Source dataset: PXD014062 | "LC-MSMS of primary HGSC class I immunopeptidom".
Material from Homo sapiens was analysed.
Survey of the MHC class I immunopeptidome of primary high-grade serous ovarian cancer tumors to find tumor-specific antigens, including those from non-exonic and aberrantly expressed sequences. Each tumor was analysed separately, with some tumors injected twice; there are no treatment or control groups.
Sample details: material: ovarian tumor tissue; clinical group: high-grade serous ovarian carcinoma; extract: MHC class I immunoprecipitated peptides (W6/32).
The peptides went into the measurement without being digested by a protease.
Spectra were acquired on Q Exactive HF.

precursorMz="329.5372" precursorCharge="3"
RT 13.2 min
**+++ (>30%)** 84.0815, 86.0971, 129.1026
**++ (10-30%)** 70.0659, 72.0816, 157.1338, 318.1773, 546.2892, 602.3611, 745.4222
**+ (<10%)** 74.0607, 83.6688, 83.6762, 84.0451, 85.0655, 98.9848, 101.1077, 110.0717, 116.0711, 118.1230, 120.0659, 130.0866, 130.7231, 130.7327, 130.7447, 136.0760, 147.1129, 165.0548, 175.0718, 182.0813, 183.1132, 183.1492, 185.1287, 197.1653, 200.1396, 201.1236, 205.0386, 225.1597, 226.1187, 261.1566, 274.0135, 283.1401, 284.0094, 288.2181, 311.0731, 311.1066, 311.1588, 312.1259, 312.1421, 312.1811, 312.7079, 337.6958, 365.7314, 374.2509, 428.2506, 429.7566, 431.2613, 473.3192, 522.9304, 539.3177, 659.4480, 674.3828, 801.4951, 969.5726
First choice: KIAKDLGNK [confident, 99%]
Calculated monoisotopic mass: 985.5920 Da | Precursor mass error: -2.3 ppm | Share of listed intensity explained: 59% | Taxon: Homo sapiens
Marked peaks: 84.0815 (imm(K-NH3)) | 129.1026 (y1-H2O) | 86.0971 (imm(L/I)) | 745.4222 (y7) | 546.2892 (y5) | 318.1773 (y3) | 147.1129 (y1) | 130.0866 (y1-NH3) | 431.2613 (y4) | 674.3828 (y6) | 539.3177 (b5-NH3) | 429.7566 (y8^2) | 261.1566 (y2) | 428.2506 (internal-IAKD) | 337.6958 (y6^2) | 74.0607 (y1^2) | 225.1597 (b2-NH3) | 101.1077 (a1)